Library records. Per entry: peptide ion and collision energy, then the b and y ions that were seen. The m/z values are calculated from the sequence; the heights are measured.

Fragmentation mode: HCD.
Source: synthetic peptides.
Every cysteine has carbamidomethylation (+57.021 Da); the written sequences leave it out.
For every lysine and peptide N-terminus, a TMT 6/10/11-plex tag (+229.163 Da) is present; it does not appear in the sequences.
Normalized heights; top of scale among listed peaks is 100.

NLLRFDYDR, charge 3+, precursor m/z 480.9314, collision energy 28
  175.119|66 y1
  344.213|6 b1
  358.156|3 y5++
  363.745|18 b4++
  437.279|1 b5++
  453.209|33 y3
  457.297|27 b2
  492.749|3 y7++
  494.793|79 b6++
  549.291|4 y8++
  568.236|9 y4
  570.381|6 b3
  576.324|10 b7++
  633.838|100 b8++
  715.305|13 y5

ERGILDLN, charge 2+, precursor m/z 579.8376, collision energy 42
  133.061|15 y1
  246.145|2 y2
  343.213|4 b4++
  359.213|3 b1
  399.755|6 b5++
  457.269|100 b6++
  513.811|3 b7++
  515.314|2 b2
  572.335|2 b3
  685.419|3 b4
  798.503|2 b5
  913.530|11 b6

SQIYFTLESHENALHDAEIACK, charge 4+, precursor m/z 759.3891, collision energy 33
  268.657|7 y2++
  304.175|2 y3++
  376.276|38 y1
  445.261|7 b2
  536.306|63 y2
  558.345|21 b3
  579.624|4 y13+++
  586.800|9 y8++
  607.344|100 y3
  643.342|2 y9++
  667.341|11 b15+++
  705.683|58 b16+++
  718.375|6 b10++
  720.428|36 y4
  721.408|37 b4
  723.027|2 y17+++
  729.362|36 b17+++
  735.882|5 y11++
  772.376|85 b18+++
  782.896|8 b11++
  800.404|6 y12++
  810.071|8 b19+++
  839.917|14 b12++
  849.470|16 y5
  868.477|14 b5
  868.933|9 y13++
  875.436|31 b13++
  912.449|11 y14++
  920.507|14 y6
  931.978|20 b14++
  969.524|12 b6
  976.970|8 y15++
  1000.507|3 b15++
  1033.512|3 y16++
  1035.534|13 y7
  1082.608|5 b7
  1158.061|9 b18++
  1172.593|4 y8
  1211.651|5 b8

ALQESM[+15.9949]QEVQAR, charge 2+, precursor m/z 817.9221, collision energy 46
  175.119|68 y1
  246.156|12 y2
  301.207|100 b1
  374.215|10 y3
  414.291|58 b2
  473.283|27 y4
  542.350|57 b3
  602.326|5 y5
  671.393|37 b4
  730.384|14 y6
  758.425|24 b5

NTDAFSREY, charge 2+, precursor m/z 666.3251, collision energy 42
  182.081|11 y1
  311.124|2 y2
  344.213|19 b1
  445.261|9 b2
  467.225|4 y3
  511.267|5 b7++
  554.257|5 y4
  560.288|100 b3
  575.788|3 b8++
  631.325|63 b4
  701.325|5 y5
  772.362|54 y6
  778.393|24 b5
  865.425|11 b6
  887.389|7 y7
  988.437|5 y8

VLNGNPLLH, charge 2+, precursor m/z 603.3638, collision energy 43
  156.077|84 y1
  269.161|10 y2
  329.239|26 b1
  442.323|18 b2
  479.298|1 y4
  556.366|18 b3
  613.387|34 b4
  727.430|100 b5
  824.483|9 b6
  937.567|4 b7

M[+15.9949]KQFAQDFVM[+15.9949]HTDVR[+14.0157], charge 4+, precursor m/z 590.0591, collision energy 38
  189.135|16 y1
  288.203|100 y2
  321.172|14 y5++
  367.735|4 b2++
  394.690|6 y6++
  403.230|11 y3
  431.765|10 b3++
  444.224|2 y7++
  504.278|24 y4
  505.299|19 b4++
  517.758|2 y8++
  540.817|20 b5++
  604.847|8 b6++
  641.337|32 y5
  662.360|78 b7++
  690.678|1 b13+++
  735.894|29 b8++
  785.429|12 b9++
  788.372|9 y6
  858.946|2 b10++
  887.440|2 y7

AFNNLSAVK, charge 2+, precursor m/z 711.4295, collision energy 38
  301.207|79 b1
  376.276|100 y1
  448.276|37 b2
  475.344|37 y2
  546.381|32 y3
  561.329|3 y8++
  562.319|34 b3
  633.413|60 y4
  676.362|62 b4
  746.497|26 y5
  789.446|34 b5
  860.540|13 y6
  876.478|25 b6
  947.515|27 b7
  974.583|14 y7
  1046.583|20 b8
  1121.652|14 y8

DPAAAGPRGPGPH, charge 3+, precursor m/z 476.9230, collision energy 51
  156.077|50 y1
  253.130|14 y2
  310.151|6 y3
  345.197|100 b1
  407.204|9 y4
  423.222|1 y9++
  442.250|28 b2
  464.225|11 y5
  483.272|21 b8++
  511.783|8 b9++
  513.287|43 b3
  560.309|3 b10++
  584.324|35 b4
  588.820|13 b11++
  620.326|1 y6
  637.346|5 b12++
  655.361|15 b5
  712.383|17 b6
  717.379|2 y7
  774.401|4 y8
  845.438|3 y9
  916.475|2 y10
  987.512|2 y11

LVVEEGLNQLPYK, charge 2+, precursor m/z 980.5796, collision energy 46
  343.254|100 b1
  376.276|34 y1
  442.323|77 b2
  539.339|12 y2
  541.391|36 b3
  636.392|40 y3
  670.434|32 b4
  749.476|4 y4
  799.476|19 b5
  856.498|30 b6
  969.582|6 b7
  1083.625|6 b8
  1211.683|1 b9

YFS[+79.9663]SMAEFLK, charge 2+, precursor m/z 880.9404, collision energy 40
  376.276|100 y1
  393.234|80 b1
  489.360|43 y2
  540.302|27 b2
  636.428|34 y3
  765.471|20 y4
  836.508|20 y5
  967.548|10 y6
  1054.580|12 y7

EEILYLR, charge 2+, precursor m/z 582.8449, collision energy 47
  175.119|69 y1
  288.203|8 y2
  359.213|25 b1
  451.266|7 y3
  488.255|100 b2
  564.350|5 y4
  601.339|67 b3
  677.434|8 y5
  714.424|29 b4
  806.477|5 y6
  877.487|2 b5

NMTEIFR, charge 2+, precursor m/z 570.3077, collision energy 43
  175.119|80 y1
  322.187|12 y2
  344.213|32 b1
  435.271|23 y3
  475.254|24 b2
  564.314|5 y4
  576.301|32 b3
  665.362|8 y5
  705.344|100 b4
  796.402|10 y6
  818.428|15 b5

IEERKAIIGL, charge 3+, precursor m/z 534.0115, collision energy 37
  132.102|32 y1
  189.123|45 y2
  302.207|11 y3
  343.254|37 b1
  379.224|10 b4++
  472.297|100 b2
  500.347|24 y7++
  557.853|15 b5++
  564.869|89 y8++
  593.371|10 b6++
  601.339|26 b3
  629.390|39 y9++
  649.913|10 b7++